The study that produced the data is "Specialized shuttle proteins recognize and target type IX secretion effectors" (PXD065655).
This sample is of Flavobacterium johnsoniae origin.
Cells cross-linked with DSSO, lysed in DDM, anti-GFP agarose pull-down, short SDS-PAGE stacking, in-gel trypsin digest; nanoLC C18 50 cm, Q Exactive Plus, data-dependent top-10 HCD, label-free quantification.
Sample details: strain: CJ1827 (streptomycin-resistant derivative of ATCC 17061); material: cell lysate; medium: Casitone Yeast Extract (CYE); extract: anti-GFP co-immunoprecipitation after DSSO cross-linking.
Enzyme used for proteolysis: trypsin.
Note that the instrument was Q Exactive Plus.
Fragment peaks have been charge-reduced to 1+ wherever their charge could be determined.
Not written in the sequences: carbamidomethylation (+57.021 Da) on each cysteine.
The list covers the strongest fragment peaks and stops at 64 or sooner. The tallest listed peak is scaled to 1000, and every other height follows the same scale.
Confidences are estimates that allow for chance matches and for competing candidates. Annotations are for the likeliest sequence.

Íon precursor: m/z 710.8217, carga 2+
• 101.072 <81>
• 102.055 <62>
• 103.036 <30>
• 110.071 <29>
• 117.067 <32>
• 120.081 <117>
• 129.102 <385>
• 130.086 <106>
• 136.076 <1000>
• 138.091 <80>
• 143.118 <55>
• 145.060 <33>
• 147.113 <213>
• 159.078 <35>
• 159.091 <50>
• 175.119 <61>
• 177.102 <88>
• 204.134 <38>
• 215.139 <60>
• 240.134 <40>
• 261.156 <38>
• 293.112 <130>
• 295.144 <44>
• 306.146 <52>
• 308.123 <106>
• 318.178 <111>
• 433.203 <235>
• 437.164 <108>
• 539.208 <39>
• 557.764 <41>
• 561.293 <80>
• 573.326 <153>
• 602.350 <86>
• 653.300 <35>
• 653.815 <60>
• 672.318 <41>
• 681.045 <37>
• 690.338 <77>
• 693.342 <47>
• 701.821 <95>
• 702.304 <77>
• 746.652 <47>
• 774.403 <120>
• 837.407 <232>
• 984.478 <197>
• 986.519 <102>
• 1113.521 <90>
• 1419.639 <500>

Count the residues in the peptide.
12 residues in total.

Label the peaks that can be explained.
  147.113 y1 +K
  261.156 y2 +N
  318.178 y3 +G
  433.203 y4 +D
  561.293 y5 +K
  690.338 y6 +E
  837.407 y7 +F
  984.478 y8 +F
  1113.521 y9 +E
  145.060 b2 +SG
  308.123 b3 +Y
  437.164 b4 +E
  129.102 y1-H2O
  130.086 y1-NH3
  672.318 y6-H2O
  117.067 a2
  701.821 precursor-H2O++
  702.304 precursor-NH3++
  293.112 int YE
  295.144 int FF
  102.055 Imm-E
  120.081 Imm-F
  136.076 Imm-Y

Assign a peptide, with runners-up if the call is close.
SGYEFFEKDGNK
ID confidence: confident, 99%

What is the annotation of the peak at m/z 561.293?
m/z 561.293 is labelled y5, which refers to the last 5 residues (KDGNK), charge 1+.

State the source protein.
Peptidase M1 membrane alanine aminopeptidase domain-containing protein (SAMN05444388_101130, A0A1M5FVS1), residues 198 to 209.